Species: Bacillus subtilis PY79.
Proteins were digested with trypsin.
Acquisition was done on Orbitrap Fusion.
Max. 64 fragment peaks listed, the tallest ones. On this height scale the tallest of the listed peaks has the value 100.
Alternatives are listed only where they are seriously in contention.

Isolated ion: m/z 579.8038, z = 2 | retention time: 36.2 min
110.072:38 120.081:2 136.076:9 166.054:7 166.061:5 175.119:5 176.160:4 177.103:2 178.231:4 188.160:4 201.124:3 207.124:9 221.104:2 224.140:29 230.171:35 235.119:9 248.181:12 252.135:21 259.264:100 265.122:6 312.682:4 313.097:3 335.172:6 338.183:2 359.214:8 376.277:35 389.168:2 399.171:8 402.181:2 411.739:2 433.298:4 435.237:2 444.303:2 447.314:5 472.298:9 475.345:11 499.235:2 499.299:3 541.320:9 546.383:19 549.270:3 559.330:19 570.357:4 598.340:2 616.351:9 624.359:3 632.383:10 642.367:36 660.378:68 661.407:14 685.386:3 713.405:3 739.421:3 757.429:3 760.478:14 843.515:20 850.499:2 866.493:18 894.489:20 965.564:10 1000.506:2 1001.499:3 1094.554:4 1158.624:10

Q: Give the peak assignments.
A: 166.054 [y1 +M(+15.99)] | 265.122 [y2 +V] | 402.181 [y3 +H] | 499.235 [y4 +P] | 359.214 [b1 +(+229.16)-E] | 472.298 [b2 +L] | 559.330 [b3 +S] | 660.378 [b4 +T] | 757.429 [b5 +P] | 894.489 [b6 +H] | 201.124 [y2-CH4SO] | 338.183 [y3-CH4SO] | 435.237 [y4-CH4SO] | 541.320 [b3-H2O] | 642.367 [b4-H2O] | 739.421 [b5-H2O] | 444.303 [a2] | 632.383 [a4] | 866.493 [a6] | 110.072 [H immonium] | 230.171 [tag ion]

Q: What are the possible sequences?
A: (+229.16)-ELSTPHVM(+15.99) [99%]